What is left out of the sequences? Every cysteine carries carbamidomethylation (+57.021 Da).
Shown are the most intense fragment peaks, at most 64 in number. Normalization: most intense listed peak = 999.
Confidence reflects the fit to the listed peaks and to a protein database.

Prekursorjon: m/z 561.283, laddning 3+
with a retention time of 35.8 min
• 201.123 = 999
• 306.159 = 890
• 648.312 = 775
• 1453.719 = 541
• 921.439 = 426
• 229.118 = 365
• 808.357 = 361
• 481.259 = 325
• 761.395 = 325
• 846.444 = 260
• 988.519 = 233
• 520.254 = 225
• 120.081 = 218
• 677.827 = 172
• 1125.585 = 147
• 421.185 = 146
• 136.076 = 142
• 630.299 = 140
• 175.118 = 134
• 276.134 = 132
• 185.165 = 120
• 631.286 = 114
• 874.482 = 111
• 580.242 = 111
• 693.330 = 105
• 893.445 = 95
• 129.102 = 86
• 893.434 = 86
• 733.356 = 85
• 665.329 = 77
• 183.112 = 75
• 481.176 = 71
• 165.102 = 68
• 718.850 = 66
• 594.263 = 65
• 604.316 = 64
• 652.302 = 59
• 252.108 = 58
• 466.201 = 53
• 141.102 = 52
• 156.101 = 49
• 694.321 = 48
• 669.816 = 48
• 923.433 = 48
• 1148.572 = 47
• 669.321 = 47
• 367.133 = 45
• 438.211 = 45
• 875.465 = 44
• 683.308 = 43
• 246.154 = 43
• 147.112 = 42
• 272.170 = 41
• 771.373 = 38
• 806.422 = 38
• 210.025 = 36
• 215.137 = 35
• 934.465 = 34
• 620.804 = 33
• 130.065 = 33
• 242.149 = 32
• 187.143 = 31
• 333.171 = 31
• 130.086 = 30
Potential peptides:
#1 DLVNDHNIIQVDMR (prob. 99%)
Calculated monoisotopic mass: 1680.8254 Da
Share of listed intensity explained: 70%
Bond coverage: 12 of 13
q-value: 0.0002
Neutral mass: 1680.827 Da
Residues the ladder does not order: D1-L2
Identified fragments:
• 201.123 = 999 <a2>
• 306.159 = 890 <y2>
• 648.312 = 775 <y5>
• 1453.719 = 541 <y12>
• 921.439 = 426 <b8>
• 229.118 = 365 <b2>
• 808.357 = 361 <b7>
• 481.259 = 325 <unknown>
• 761.395 = 325 <y6>
• 846.444 = 260 <unknown>
• 988.519 = 233 <y8>
• 520.254 = 225 <y4>
• 120.081 = 218 <unknown>
• 677.827 = 172 <y11++>
• 1125.585 = 147 <y9>
• 421.185 = 146 <y3>
• 136.076 = 142 <unknown>
• 630.299 = 140 <y5-H2O>
• 175.118 = 134 <y1>
• 276.134 = 132 <unknown>
• 185.165 = 120 <unknown>
• 631.286 = 114 <y5-NH3>
• 874.482 = 111 <y7>
• 580.242 = 111 <unknown>
• 693.330 = 105 <unknown>
• 893.445 = 95 <a8>
• 129.102 = 86 <unknown>
• 893.434 = 86 <unknown>
• 733.356 = 85 <unknown>
• 665.329 = 77 <unknown>
• 183.112 = 75 <unknown>
• 481.176 = 71 <internal NDHN>
• 165.102 = 68 <unknown>
• 718.850 = 66 <y12-NH3++>
• 594.263 = 65 <unknown>
• 604.316 = 64 <unknown>
• 652.302 = 59 <unknown>
• 252.108 = 58 <internal HN>
• 466.201 = 53 <internal VNDH>
• 141.102 = 52 <unknown>
• 156.101 = 49 <unknown>
• 694.321 = 48 <b6>
• 669.816 = 48 <unknown>
• 923.433 = 48 <unknown>
• 1148.572 = 47 <unknown>
• 669.321 = 47 <y11-NH3++>
• 367.133 = 45 <internal NDH>
• 438.211 = 45 <unknown>
• 875.465 = 44 <unknown>
• 683.308 = 43 <unknown>
• 246.154 = 43 <unknown>
• 147.112 = 42 <unknown>
• 272.170 = 41 <unknown>
• 771.373 = 38 <unknown>
• 806.422 = 38 <unknown>
• 210.025 = 36 <unknown>
• 215.137 = 35 <unknown>
• 934.465 = 34 <unknown>
• 620.804 = 33 <y10++>
• 130.065 = 33 <unknown>
• 242.149 = 32 <internal IQ>
• 187.143 = 31 <unknown>
• 333.171 = 31 <unknown>
• 130.086 = 30 <unknown>

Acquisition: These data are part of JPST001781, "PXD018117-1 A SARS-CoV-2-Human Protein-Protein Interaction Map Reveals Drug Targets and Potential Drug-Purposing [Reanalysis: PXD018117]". The peptides come from proteins digested with trypsin. Instrument = Q Exactive Plus.